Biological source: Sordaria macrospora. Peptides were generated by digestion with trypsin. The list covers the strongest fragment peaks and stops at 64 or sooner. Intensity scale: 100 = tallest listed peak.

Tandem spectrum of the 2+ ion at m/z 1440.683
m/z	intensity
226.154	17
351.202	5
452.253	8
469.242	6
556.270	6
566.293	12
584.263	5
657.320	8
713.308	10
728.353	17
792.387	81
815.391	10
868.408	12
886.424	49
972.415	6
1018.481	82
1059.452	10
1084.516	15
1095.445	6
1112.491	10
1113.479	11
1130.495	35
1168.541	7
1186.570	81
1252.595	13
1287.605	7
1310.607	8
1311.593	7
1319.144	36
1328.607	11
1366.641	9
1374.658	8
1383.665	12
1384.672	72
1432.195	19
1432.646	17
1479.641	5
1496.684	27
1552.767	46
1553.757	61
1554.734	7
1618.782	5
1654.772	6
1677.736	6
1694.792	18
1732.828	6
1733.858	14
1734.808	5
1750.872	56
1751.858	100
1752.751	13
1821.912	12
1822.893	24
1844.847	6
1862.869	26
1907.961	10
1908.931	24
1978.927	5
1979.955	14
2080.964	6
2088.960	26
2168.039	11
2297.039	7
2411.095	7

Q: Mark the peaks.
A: 351.202 is y3 +GFK | 452.253 is y4 +T | 566.293 is y5 +N | 792.387 is y7 +PE | 1018.481 is y9 +PE | 1186.570 is y11 +PA | 1287.605 is y12 +T | 1384.672 is y13 +P | 728.353 is y14^2 +A | 1552.767 is y15 +P | 1750.872 is y17 +PT | 1821.912 is y18 +A | 1908.931 is y19 +S | 1979.955 is y20 +A | 2168.039 is y22 +ST | 1084.516 is y22^2 | 2411.095 is y24 +NE | 584.263 is b5 | 713.308 is b6 +E | 972.415 is b9 +STA | 1059.452 is b10 +S | 1130.495 is b11 +A | 1328.607 is b13 +PT | 1496.684 is b15 +PA | 1694.792 is b17 +PT | 1862.869 is b19 +PA | 2088.960 is b21 +PE | 1168.541 is y11-18 | 1366.641 is y13-18 | 1732.828 is y17-18 | 1733.858 is y17-17 | 1374.658 is y27-17^2 | 1112.491 is b11-18 | 1113.479 is b11-17 | 1310.607 is b13-18 | 1311.593 is b13-17 | 1479.641 is b15-17 | 1677.736 is b17-17 | 1844.847 is b19-18 | 2297.039 is b23-18 | 556.270 is a5 | 226.154 is PK internal | 469.242 is EPKN internal | 657.320 is PKNEST internal | 1553.757 is y15 M+1

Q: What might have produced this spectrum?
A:
1. DEPKNESTASAPTPAPTPAPEPENTGFK - 99%

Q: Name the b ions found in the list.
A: b5, b6, b9, b10, b11, b13, b15, b17, b19 and b21.